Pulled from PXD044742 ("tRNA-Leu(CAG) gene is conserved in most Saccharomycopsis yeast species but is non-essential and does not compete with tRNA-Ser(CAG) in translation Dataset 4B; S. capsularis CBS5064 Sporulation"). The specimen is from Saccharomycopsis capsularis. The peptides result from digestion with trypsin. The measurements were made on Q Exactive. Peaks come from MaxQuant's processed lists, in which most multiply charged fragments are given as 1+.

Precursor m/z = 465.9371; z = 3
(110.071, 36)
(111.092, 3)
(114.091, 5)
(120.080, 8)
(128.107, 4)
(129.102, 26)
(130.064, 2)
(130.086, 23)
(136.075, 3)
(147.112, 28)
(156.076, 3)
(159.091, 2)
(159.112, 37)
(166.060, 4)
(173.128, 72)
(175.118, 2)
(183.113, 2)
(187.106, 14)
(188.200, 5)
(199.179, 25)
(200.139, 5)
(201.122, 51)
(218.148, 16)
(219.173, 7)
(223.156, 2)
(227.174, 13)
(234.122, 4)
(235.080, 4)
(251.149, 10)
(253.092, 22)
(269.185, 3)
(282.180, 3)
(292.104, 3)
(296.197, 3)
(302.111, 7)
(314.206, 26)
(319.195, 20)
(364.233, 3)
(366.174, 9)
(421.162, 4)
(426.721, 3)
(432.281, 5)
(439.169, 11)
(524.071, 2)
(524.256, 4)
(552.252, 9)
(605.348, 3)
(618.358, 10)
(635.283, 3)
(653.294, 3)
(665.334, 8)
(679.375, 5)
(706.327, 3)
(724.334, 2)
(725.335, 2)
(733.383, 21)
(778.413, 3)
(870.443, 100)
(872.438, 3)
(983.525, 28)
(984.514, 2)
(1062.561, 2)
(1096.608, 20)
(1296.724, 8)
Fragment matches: nothing assigned
Proposed peptides: no reliable match
Neutral mass: 1394.789 Da